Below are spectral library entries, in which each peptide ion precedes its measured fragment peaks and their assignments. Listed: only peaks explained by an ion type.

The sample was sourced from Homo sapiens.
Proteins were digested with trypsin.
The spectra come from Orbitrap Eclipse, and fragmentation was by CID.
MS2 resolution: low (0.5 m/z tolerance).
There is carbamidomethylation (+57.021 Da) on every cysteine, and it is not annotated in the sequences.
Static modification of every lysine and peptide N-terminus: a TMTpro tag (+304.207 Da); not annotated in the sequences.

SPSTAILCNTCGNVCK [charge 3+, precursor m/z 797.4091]
1134.53 <4> b8+
1041.50 <6> y6+
975.59 <4> b7+ 13C
974.57 <9> b7+
890.57 <100> b14++
881.60 <15> y5+ or b14-H2O++
862.57 <4> b6+ 13C
861.50 <10> b6+
824.45 <4> y4+
765.47 <10> y10++
755.41 <7> b11++
748.41 <8> b5+
711.55 <5> y3+ 13C
710.39 <11> y3+
675.45 <17> b10++
612.32 <6> y2+ 13C
611.32 <52> y2+
451.32 <14> y1+
Conf.: very strong, 99%

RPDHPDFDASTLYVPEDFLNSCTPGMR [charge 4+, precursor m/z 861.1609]
1524.69 <7> y13+ 13C
1523.66 <10> y13+
1089.98 <17> b26+++
1022.55 <6> b6+
995.13 <100> b23+++
960.20 <68> b14++
922.39 <9> y8+
910.60 <23> b13++
908.07 <17> b21+++
840.86 <21> b19+++
829.17 <22> b12++
812.08 <9> y14++
810.46 <6> b4+
808.34 <7> y7+
790.48 <17> y7-H2O+
772.47 <5> b11++
762.56 <33> y13++
753.56 <12> y13-H2O++
721.39 <7> y6+
640.51 <30> b14+++ or y11-H2O++
607.49 <25> b13+++
561.30 <11> y5+
460.24 <26> y4+
Conf.: very strong, 99%

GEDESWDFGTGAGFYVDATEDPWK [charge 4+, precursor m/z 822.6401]
1270.52 <15> b8+
1211.27 <20> b20-H2O++
1123.49 <19> b7+
1083.22 <13> y17++
1009.72 <30> y16++
1008.58 <16> b6+
1003.13 <15> b16-H2O++
962.69 <15> b15++
930.66 <49> y14++
902.08 <36> y13++
866.57 <90> y12++
849.59 <21> y4+
807.54 <23> b13++
804.43 <23> b5-H2O+
778.91 <78> b12++
769.97 <17> b12-H2O++
764.68 <44> y10++
734.51 <100> y3+
637.39 <19> y2+
606.27 <13> b3+
451.35 <46> y1+
425.29 <18> y4++
367.82 <55> y3++
Conf.: very strong, 99%

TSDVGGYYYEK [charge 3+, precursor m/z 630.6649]
1148.48 <10> b8+ 13C
1147.51 <21> b8+
985.41 <13> b7+ 13C
984.40 <39> b7+
907.44 <2> y4+ 13C
906.41 <8> y4+
822.40 <3> b6+ 13C
821.41 <11> b6+
764.42 <2> b5+
744.41 <11> y3+ 13C
743.38 <46> y3+
725.38 <4> y3-H2O+
720.43 <40> b10++
707.35 <5> b4+
655.86 <62> b9++
592.38 <3> y7++
581.36 <10> y2+ 13C
580.35 <61> y2+
574.36 <100> b8++
562.35 <3> y2-H2O+
535.37 <4> y5++
492.78 <38> b7++
453.79 <21> y4++
452.32 <7> y1+ 13C
451.28 <50> y1+
411.35 <2> b6++
372.12 <12> y3++
Conf.: very strong, 99%